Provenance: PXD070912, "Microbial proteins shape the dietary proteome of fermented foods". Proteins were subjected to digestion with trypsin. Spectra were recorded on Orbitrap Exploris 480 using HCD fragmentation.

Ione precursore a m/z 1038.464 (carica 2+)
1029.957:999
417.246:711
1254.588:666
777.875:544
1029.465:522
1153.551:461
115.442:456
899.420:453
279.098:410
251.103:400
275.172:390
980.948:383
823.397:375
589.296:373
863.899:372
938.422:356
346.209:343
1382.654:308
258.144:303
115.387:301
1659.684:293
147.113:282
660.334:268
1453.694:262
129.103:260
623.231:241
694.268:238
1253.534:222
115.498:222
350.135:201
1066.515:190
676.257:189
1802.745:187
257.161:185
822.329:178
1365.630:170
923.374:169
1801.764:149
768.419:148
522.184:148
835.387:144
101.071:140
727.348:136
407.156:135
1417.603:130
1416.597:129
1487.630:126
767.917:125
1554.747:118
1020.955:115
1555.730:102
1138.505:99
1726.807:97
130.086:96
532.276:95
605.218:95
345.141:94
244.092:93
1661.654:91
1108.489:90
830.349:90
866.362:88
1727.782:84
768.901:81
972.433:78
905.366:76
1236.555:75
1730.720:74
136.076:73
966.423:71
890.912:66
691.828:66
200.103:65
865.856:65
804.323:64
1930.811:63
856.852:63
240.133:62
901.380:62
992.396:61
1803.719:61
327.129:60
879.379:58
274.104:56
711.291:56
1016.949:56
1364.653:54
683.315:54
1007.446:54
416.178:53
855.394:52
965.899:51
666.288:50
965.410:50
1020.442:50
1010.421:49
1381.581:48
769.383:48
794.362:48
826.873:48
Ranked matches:
1. DYAGDTAQTSKDYAGDAAQK: high, 99%
Modifications: none | Calculated monoisotopic mass: 2074.9080 Da | Cleavages seen: 19 of 19
Labelled peaks:
ion	m/z
imm. Q	101.071
y_1-H2O	129.103
y_1-NH3	130.086
imm. Y	136.076
y_1	147.113
int(AQ)	200.103
int(AGD)	244.092
a_2	251.103
y_2-H2O	257.161
y_2-NH3	258.144
int(GDT)	274.104
y_2	275.172
b_2	279.098
int(AGDT)	345.141
y_3	346.209
b_3	350.135
b_4	407.156
int(DTAQ)	416.178
y_4	417.246
b_5	522.184
y_5	532.276
y_6	589.296
b_6-H2O	605.218
b_6	623.231
y_7	660.334
b_7-H2O	676.257
y_13-NH3++	683.315
y_13++	691.828
b_7	694.268
y_14++	727.348
y_15++	777.875
b_8-H2O	804.323
b_8	822.329
y_8	823.397
y_16-NH3++	826.873
b_16++	830.349
y_16++	835.387
y_17-NH3++	855.394
b_17-H2O++	856.852
y_17++	863.899
b_17++	865.856
b_17++ isotope	866.362
y_18-NH3++	890.912
y_18++	899.420
b_18++	901.380
b_9-H2O	905.366
b_9	923.374
y_9	938.422
b_19++	965.410
y_19-NH3++	972.433
y_19++	980.948
b_10-H2O	992.396
b_10	1010.421
prec-H2O++	1029.465
prec-NH3++	1029.957
y_10	1066.515
b_11	1138.505
y_11	1153.551
b_12	1253.534
y_12	1254.588
y_13-H2O	1364.653
y_13-NH3	1365.630
y_13	1382.654
b_13	1416.597
b_13 isotope	1417.603
y_14	1453.694
b_14	1487.630
y_15	1554.747
b_16	1659.684
y_17	1726.807
b_17	1730.720
b_18	1801.764